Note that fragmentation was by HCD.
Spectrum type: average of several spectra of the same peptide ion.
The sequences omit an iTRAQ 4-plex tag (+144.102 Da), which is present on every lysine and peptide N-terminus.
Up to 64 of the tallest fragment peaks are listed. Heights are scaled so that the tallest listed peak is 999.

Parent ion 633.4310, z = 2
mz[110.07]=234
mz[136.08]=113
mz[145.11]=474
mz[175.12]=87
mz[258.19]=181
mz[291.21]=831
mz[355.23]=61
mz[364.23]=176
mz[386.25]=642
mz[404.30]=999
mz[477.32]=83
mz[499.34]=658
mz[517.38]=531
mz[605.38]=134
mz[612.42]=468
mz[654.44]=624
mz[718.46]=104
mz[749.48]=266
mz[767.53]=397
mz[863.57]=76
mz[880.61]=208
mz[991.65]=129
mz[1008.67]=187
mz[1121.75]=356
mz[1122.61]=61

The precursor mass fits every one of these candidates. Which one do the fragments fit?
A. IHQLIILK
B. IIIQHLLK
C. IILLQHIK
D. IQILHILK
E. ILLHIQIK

Which one? D, IQILHILK. The matched b and y ions number 6 for A, 8 for B, 4 for C, 12 for D and 4 for E.

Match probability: 99%
Assigned peaks:
291.21  y1
404.30  y2
517.38  y3
654.44  y4
767.53  y5
880.61  y6
1008.67  y7
258.19  b1
386.25  b2
499.34  b3
612.42  b4
749.48  b5
991.65  y7-NH3
355.23  int(QIL)
364.23  int(ILH)
477.32  int(ILHI)
110.07  Imm-H
145.11  whole tag